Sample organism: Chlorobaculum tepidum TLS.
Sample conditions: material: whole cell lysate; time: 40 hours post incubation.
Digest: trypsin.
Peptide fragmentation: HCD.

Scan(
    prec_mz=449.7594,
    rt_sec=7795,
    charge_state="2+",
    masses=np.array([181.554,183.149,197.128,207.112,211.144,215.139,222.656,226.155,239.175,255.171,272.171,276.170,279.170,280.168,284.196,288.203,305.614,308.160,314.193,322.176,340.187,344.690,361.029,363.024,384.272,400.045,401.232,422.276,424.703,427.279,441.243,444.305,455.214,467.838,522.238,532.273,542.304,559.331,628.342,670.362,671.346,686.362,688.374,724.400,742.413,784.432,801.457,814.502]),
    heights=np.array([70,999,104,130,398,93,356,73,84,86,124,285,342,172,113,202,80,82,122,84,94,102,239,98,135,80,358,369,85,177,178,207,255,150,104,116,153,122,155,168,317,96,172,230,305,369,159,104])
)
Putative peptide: PLEDLRR - 0.98
Mods: none
Calculated mass: 897.5032 Da
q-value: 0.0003
Protein: Phytoene desaturase (CT1386, Q8KCM8)
Residues: 206-212
Species: Chlorobaculum tepidum
Precursor neutral mass: 897.504 Da
Peak assignments:
183.149  a2
211.144  b2
280.168  y4++
314.193  y2-NH3
322.176  b3-H2O
340.187  b3
344.690  y5++
401.232  y6++
427.279  y3-NH3
441.243  p-NH3++
444.305  y3
455.214  b4
542.304  y4-NH3
559.331  y4
670.362  y5-H2O
671.346  y5-NH3
688.374  y5
724.400  b6
784.432  y6-NH3
801.457  y6